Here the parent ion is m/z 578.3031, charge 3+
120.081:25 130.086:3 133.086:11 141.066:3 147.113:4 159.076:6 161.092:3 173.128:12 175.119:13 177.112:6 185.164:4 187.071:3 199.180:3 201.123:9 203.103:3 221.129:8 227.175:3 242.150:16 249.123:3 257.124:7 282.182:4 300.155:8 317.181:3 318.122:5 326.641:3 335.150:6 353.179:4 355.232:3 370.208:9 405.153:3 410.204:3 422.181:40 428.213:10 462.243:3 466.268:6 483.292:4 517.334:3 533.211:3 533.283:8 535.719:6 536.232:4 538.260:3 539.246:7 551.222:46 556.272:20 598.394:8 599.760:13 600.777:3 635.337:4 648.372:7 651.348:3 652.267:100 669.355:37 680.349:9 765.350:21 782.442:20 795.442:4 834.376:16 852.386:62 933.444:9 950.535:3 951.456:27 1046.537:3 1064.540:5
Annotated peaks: 175.119 y1, 335.150 y2, 422.181 y3, 551.222 y4, 652.267 y5, 326.641 y5++, 765.350 y6, 852.386 y7, 951.456 y8, 1064.540 y9, 187.071 b2, 300.155 b3, 428.213 b4, 556.272 b5, 669.355 b6, 782.442 b7, 318.122 y2-NH3, 405.153 y3-NH3, 533.211 y4-H2O, 834.376 y7-H2O, 933.444 y8-H2O, 1046.537 y9-H2O, 410.204 b4-H2O, 538.260 b5-H2O, 539.246 b5-NH3, 651.348 b6-H2O, 950.535 b9-H2O, 159.076 a2, 173.128 int SL-CO, 199.180 int II-CO, 201.123 int SL, 227.175 int II, 242.150 int LQ, 257.124 int QQ, 355.232 int QII, 370.208 int LQQ, 483.292 int LQQI
Best hit: ADLQQIIVSLTESC(cam)R, 99%
Molecular formula: C72H125N21O26S; Theoretical neutral mass: 1731.8825 Da; Error: +2.8 ppm; Backbone bonds with an ion: 13 of 14; Protein: Histone acetyltransferase KAT2B (KAT2B, Q92831); Neutral mass: 1731.887 Da

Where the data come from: The material is from Homo sapiens. The peptides come from proteins digested with trypsin. Fragment ions were generated by HCD.